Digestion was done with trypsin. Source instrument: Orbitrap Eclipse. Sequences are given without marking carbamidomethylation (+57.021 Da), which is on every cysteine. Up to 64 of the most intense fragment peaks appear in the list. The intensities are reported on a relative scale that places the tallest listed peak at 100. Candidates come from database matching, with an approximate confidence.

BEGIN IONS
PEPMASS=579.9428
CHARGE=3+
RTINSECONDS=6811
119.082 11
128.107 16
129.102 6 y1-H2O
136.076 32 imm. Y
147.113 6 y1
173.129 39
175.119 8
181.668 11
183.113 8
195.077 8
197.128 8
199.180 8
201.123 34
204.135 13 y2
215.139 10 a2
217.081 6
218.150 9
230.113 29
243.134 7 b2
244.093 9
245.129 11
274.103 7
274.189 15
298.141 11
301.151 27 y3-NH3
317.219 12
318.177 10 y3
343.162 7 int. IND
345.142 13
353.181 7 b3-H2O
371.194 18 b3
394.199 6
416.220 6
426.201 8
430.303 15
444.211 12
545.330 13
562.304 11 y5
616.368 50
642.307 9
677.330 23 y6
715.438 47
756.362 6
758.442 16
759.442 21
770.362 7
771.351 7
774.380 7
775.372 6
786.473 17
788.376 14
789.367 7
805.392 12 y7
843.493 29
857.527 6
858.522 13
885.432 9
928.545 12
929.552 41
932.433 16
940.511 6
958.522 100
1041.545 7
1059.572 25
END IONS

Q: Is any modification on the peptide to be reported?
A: No reportable modification.

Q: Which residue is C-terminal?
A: That is lysine (K).

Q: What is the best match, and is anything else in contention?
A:
#1 LEQINDGYQDMLNGK (confidence 99%)
Another precursor seems to contribute: VTDGAVADIVAK, charge 2, m/z 579.82; its peaks: 201.123 = b2, 218.150 = y2, 317.219 = y3, 430.303 = y4, 444.211 = b5, 545.330 = y5, 616.368 = y6, 715.438 = y7, 786.473 = y8, 843.493 = y9, 958.522 = y10, 1059.572 = y11